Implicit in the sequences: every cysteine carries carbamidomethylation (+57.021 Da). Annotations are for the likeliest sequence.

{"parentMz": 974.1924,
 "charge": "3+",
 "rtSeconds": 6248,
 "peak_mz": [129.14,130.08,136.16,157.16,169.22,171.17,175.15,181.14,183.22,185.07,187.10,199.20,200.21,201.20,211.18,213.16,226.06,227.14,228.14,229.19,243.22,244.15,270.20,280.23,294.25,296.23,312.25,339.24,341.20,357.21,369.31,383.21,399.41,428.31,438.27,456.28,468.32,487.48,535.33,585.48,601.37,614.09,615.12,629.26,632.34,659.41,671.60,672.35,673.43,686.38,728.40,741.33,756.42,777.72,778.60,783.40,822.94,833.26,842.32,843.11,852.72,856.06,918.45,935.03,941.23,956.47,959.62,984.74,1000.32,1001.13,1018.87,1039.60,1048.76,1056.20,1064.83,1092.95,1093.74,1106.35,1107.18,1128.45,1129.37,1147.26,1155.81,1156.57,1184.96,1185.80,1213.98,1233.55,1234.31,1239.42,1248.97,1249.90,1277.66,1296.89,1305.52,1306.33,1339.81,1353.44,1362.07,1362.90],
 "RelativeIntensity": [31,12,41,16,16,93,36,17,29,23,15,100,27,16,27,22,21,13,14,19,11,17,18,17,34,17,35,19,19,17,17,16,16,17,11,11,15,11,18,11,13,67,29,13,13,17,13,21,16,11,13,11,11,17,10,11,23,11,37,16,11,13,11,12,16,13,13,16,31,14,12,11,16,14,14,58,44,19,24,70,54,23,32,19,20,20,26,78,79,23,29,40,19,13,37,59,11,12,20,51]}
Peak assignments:
| m/z | ion |
|---|---|
| 175.15 | y1 +R |
| 672.35 | y5 |
| 585.48 | y10^2 |
| 614.09 | y11^2 +G |
| 671.60 | y12^2 +D |
| 777.72 | y14^2 +VI |
| 842.32 | y15^2 +E |
| 1092.95 | y20^2 |
| 1128.45 | y21^2 +A |
| 1184.96 | y22^2 +L |
| 1233.55 | y23^2 +P |
| 1305.52 | y25^2 +GS |
| 1362.07 | y26^2 +L |
| 199.20 | b2 +VV |
| 312.25 | b3 +L |
| 369.31 | b4 +G |
| 456.28 | b5 +S |
| 181.14 | b2-18 |
| 294.25 | b3-18 |
| 438.27 | b5-18 |
| 171.17 | a2 |
Top hit: VVLGSPLAGESLDEVIDGTPAIDEIVRR (confident)
Mods: none | Precursor error: +0.0 ppm | Intensity explained: 33% | Bond coverage: 14 of 27 | Species: Mycolicibacterium smegmatis | Order not shown by the fragments: G9-D13, V15-I16, T19-D23, E24-R27

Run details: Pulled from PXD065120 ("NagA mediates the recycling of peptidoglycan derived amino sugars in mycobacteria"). The sample was taken from Mycolicibacterium smegmatis. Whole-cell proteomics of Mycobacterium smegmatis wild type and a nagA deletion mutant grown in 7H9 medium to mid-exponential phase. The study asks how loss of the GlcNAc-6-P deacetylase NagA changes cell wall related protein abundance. The sample: material: whole cells; medium: Middlebrook 7H9; time: mid-exponential phase (OD600 0.8); genotype: wild type. Digested with trypsin. Measured on Orbitrap Fusion. Fragment tolerance: 0.5 m/z.